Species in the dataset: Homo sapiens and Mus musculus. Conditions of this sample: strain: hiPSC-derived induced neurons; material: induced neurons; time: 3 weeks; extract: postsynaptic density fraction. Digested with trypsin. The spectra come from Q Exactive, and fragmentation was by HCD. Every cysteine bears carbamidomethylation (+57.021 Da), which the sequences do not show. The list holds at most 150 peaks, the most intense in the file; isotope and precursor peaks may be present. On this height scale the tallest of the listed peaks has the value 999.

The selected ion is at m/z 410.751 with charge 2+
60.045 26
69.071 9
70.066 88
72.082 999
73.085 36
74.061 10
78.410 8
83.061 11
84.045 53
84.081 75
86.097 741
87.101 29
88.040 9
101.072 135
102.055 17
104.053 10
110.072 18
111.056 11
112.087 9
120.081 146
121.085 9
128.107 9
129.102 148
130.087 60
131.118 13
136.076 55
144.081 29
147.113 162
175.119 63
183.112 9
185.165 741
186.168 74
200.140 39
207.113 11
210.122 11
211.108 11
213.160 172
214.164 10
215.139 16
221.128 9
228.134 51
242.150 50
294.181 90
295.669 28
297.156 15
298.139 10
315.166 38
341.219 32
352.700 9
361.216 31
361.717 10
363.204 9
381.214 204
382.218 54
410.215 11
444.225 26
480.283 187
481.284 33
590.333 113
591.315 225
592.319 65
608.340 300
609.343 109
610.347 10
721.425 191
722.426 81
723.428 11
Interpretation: VLQVSFK
ID confidence: very strong, 99%
PTMs: none; Theoretical neutral mass: 819.4854 Da; Bond coverage: 6 of 6; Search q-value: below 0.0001; Observed mass: 819.487 Da; Order taken from the database: none
Fragment annotation: 147.113 -> y1, 294.181 -> y2, 381.214 -> y3, 480.283 -> y4, 608.340 -> y5, 721.425 -> y6, 361.216 -> y6^2+, 213.160 -> b2, 341.219 -> b3, 129.102 -> y1-H2O, 130.087 -> y1-NH3, 363.204 -> y3-H2O, 590.333 -> y5-H2O, 591.315 -> y5-NH3, 295.669 -> y5-H2O^2+, 352.700 -> y6-NH3^2+, 185.165 -> a2, 200.140 -> internal QV-CO, 228.134 -> internal QV, 242.150 -> internal LQ, 297.156 -> internal QVS-H2O, 315.166 -> internal QVS, 60.045 -> imm(S), 72.082 -> imm(V), 84.045 -> imm(Q-NH3), 84.081 -> imm(K-NH3), 86.097 -> imm(L/I), 101.072 -> imm(Q), 120.081 -> imm(F), 73.085 -> imm(V) M+1, 87.101 -> imm(L/I) M+1, 121.085 -> imm(F) M+1, 186.168 -> a2 M+1, 214.164 -> b2 M+1, 361.717 -> y6^2+ M+1, 382.218 -> y3 M+1, 481.284 -> y4 M+1, 592.319 -> y5-NH3 M+1, 609.343 -> y5 M+1, 610.347 -> y5 M+2, 722.426 -> y6 M+1, 723.428 -> y6 M+2